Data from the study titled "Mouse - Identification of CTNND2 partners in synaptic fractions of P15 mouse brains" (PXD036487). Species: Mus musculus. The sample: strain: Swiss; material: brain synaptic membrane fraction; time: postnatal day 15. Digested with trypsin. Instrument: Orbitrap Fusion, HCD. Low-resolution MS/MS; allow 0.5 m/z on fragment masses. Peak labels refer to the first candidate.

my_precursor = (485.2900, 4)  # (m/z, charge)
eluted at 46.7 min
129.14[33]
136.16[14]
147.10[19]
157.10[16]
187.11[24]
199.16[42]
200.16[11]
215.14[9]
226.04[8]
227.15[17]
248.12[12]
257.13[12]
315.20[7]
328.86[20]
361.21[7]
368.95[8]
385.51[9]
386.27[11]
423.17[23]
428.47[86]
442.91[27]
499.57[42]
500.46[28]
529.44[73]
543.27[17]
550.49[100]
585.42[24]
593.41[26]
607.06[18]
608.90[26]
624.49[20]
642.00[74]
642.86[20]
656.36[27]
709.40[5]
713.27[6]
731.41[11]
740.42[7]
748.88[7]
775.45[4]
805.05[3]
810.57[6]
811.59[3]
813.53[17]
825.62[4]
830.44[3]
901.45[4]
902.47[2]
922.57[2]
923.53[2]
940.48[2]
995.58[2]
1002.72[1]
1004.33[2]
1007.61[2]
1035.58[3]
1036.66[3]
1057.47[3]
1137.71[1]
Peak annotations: 129.14 (y1-H2O) | 147.10 (y1) | 157.10 (a2 or b3^2) | 248.12 (y2) | 328.86 (b6^2) | 361.21 (y3) | 428.47 (y12^3) | 499.57 (y14^3) | 529.44 (y10^2) | 593.41 (y11^2) | 642.00 (y12^2) | 656.36 (b6) | 731.41 (y7) | 748.88 (y14^2) | 813.53 (y15^2)
Peptide call: LAKEVDPQGLRTIGVITK
Confidence: 99%
Also possible: none in contention
Formula: C86H152N24O26; Calculated monoisotopic mass: 1937.1310 Da; Bond coverage: 9 of 17; Order taken from the database: L1-K3, V5-D6, G9-R11, T12-V15